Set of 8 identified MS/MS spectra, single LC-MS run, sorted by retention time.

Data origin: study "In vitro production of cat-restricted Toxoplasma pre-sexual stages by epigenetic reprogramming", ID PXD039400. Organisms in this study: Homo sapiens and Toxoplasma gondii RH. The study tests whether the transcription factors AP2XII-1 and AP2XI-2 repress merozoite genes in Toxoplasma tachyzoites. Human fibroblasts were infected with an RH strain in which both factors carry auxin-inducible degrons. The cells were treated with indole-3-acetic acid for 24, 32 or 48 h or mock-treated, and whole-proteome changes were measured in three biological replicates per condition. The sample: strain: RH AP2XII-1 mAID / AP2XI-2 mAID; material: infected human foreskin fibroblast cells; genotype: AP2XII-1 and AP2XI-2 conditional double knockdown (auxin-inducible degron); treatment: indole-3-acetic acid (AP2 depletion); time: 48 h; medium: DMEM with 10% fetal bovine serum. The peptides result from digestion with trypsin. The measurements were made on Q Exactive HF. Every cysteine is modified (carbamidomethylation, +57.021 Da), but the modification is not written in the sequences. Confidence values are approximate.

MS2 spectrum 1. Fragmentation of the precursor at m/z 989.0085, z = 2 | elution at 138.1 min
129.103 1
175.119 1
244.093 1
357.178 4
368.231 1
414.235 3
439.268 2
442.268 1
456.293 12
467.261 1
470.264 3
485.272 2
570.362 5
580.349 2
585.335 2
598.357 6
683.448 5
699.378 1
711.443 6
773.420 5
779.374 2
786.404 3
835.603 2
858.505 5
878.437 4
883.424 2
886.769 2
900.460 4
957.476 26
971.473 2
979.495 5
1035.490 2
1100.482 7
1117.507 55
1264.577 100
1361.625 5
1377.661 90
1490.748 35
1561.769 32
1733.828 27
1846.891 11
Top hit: KLGDALLFCGNSNEPLAR at M+2 (prob. 99%)
Calculated monoisotopic mass: 1973.9993 Da
Ions assigned:
175.119,y1+
456.293,y4+
585.335,y5+
699.378,y6+
786.404,y7+
900.460,y8+
957.476,y9+
1117.507,y10+
1264.577,y11+
1377.661,y12+
1490.748,y13+
1561.769,y14+
1733.828,y16+
414.235,b4+
485.272,b5+
598.357,b6+
711.443,b7+
858.505,b8+
439.268,y4-NH3+
883.424,y8-NH3+
1100.482,y10-NH3+
467.261,b5-H2O+
580.349,b6-H2O+
570.362,a6+
683.448,a7+
979.495,p-NH3++
244.093,int. NE
357.178,int. LGDA

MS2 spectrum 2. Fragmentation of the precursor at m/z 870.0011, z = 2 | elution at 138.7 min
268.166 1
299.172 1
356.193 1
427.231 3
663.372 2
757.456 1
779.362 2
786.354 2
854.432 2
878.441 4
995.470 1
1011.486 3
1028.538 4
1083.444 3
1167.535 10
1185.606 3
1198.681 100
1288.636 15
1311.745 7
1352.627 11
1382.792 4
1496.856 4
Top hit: LQNALPASSVSTALPIR at M+1 (prob. 90%)
Calculated monoisotopic mass: 1736.9785 Da
Ions assigned:
757.456,y7+
1198.681,y12+
1382.792,y14+
1496.856,y15+
356.193,b3+
427.231,b4+
299.172,int. NAL

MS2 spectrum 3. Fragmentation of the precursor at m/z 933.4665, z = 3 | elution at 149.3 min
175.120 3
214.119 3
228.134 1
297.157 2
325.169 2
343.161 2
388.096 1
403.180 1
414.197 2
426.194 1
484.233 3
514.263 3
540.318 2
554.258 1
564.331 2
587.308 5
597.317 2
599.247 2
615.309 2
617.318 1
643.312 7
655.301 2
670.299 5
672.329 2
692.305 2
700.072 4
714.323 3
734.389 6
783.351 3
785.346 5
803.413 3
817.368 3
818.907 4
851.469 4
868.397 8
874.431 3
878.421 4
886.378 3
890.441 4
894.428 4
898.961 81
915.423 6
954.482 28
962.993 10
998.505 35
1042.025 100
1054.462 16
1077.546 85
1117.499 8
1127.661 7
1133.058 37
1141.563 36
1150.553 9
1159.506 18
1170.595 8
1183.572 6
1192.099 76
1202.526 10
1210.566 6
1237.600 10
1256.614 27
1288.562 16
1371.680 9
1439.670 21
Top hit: AAAAETQASAQPAQEEDLEAEVAALRR at M+2 (prob. 90%)
Calculated monoisotopic mass: 2795.3686 Da
Ions assigned:
175.120,y1+
1127.661,y10+
564.331,y10++
898.961,y16++
962.993,y17++
998.505,y18++
1042.025,y19++
1077.546,y20++
1141.563,y21++
1192.099,y22++
1256.614,y23++
214.119,b3+
414.197,b5+
643.312,b7+
890.441,y16-NH3++
954.482,y17-NH3++
1133.058,y21-NH3++
1183.572,y22-NH3++
1150.553,b13-H2O+
615.309,a7+
297.157,int. AQP
343.161,int. AAAE

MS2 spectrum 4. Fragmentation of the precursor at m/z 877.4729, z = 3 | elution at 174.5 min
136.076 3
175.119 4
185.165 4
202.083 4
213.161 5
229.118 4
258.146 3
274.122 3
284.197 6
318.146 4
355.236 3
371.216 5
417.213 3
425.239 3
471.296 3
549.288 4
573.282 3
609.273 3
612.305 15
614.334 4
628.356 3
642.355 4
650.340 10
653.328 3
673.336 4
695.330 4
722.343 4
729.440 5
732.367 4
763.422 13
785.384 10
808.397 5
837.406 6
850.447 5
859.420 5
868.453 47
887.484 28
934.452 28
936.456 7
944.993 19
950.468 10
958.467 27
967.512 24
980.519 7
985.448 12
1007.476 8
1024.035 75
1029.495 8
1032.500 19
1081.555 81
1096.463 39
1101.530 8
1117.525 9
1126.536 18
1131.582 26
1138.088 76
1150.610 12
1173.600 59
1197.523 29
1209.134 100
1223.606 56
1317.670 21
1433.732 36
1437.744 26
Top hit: VLAALDSADALRPIPPAPSTYTYAR at M+1 (prob. 99%)
Calculated monoisotopic mass: 2628.3912 Da
Ions assigned:
175.119,y1+
673.336,y5+
958.467,y8+
1029.495,y9+
1126.536,y10+
1223.606,y11+
612.305,y11++
1433.732,y13+
887.484,y16++
944.993,y17++
980.519,y18++
1024.035,y19++
1081.555,y20++
1138.088,y21++
1173.600,y22++
1209.134,y23++
213.161,b2+
284.197,b3+
355.236,b4+
185.165,a2+
229.118,int. LD
136.076,Y immonium

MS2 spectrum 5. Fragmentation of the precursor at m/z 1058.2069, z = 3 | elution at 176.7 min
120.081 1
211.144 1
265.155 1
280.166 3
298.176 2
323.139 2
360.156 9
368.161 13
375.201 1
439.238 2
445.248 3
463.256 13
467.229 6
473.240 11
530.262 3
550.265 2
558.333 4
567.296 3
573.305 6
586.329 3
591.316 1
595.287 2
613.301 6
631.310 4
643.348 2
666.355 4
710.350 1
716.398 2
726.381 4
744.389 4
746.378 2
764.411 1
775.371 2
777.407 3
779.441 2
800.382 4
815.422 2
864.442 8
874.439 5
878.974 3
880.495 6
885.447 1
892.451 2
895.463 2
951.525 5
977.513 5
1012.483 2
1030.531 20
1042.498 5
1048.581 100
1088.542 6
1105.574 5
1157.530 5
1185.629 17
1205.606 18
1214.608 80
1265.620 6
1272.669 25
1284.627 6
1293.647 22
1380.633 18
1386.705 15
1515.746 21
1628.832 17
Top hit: LPFDLGTPGVDSSEKLENSHPATLYQTVR at M+1 (prob. 99%)
Calculated monoisotopic mass: 3170.5884 Da
Ions assigned:
666.355,y5+
779.441,y6+
880.495,y7+
951.525,y8+
1048.581,y9+
1185.629,y10+
1272.669,y11+
1386.705,y12+
1515.746,y13+
1628.832,y14+
878.974,y15++
1030.531,y18++
1214.608,y22++
1293.647,y24++
211.144,b2+
473.240,b4+
586.329,b5+
643.348,b6+
744.389,b7+
1205.606,y22-H2O++
1284.627,y24-H2O++
726.381,b7-H2O+
445.248,a4+
558.333,a5+
716.398,a7+
360.156,int. PFD
530.262,int. PFDLG
631.310,int. PFDLGT
120.081,F immonium

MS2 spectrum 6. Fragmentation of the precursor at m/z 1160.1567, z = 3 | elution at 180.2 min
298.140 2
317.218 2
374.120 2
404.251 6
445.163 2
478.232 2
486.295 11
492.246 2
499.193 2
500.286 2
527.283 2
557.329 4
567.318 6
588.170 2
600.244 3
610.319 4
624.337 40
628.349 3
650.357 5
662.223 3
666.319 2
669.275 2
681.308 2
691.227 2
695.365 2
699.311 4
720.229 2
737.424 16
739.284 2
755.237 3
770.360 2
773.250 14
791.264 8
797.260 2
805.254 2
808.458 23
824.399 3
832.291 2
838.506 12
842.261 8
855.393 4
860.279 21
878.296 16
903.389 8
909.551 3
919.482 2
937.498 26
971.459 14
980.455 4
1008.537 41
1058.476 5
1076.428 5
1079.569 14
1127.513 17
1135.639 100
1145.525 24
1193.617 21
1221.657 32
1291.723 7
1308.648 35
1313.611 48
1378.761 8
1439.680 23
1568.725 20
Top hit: ESGDGCNASPCTGTTVADEEMDNAAEAIGYSAVK at M+1 (prob. 90%)
Calculated monoisotopic mass: 3476.4290 Da
Ions assigned:
317.218,y3+
404.251,y4+
567.318,y5+
624.337,y6+
737.424,y7+
808.458,y8+
937.498,y9+
1008.537,y10+
1079.569,y11+
1193.617,y12+
1308.648,y13+
1439.680,y14+
1568.725,y15+
720.229,b7+
791.264,b8+
878.296,b9+
919.482,y9-H2O+
588.170,b6-H2O+
773.250,b8-H2O+
860.279,b9-H2O+
374.120,int. DEE

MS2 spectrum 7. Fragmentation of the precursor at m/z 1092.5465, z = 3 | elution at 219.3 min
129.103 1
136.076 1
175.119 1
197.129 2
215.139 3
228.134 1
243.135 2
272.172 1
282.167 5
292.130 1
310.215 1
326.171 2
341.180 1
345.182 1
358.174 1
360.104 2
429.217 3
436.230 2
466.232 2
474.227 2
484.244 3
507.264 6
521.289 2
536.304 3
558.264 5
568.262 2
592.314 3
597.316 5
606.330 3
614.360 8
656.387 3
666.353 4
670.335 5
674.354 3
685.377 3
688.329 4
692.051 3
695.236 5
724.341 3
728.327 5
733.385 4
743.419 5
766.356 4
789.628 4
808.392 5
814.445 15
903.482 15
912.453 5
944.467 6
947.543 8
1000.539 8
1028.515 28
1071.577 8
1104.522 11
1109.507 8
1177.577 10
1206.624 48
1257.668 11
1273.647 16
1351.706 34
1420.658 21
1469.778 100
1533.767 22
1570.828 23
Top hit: ELLDDEFPIDSALSSATPVSDASVASGAQKPR at M+2 (prob. 90%)
Calculated monoisotopic mass: 3272.6048 Da
Ions assigned:
175.119,y1+
272.172,y2+
656.387,y6+
743.419,y7+
814.445,y8+
1000.539,y10+
1071.577,y11+
536.304,y11++
1273.647,y13+
1469.778,y15+
1570.828,y16+
1206.624,y25++
243.135,b2+
568.262,b5-H2O+
215.139,a2+
197.129,int. PV
326.171,int. PID
360.104,int. DDE
484.244,int. PIDSA

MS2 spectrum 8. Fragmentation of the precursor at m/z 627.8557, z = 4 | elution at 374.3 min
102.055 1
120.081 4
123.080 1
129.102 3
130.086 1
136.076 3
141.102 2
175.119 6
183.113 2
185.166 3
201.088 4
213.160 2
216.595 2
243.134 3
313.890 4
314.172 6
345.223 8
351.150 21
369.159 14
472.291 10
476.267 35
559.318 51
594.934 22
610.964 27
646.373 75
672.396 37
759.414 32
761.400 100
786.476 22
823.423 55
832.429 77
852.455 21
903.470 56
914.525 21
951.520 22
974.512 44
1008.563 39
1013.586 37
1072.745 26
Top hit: IEKPIALENIAEIVAAADGIMVAR at M+1 (prob. 90%)
Calculated monoisotopic mass: 2506.3829 Da
Ions assigned:
175.119,y1+
345.223,y3+
476.267,y4+
646.373,y6+
761.400,y7+
832.429,y8+
903.470,y9+
974.512,y10+
243.134,b2+
1008.563,b9+
951.520,b19-NH3++
185.166,int. IV-CO
201.088,int. AE
213.160,int. IV
314.172,int. ALE
102.055,E immonium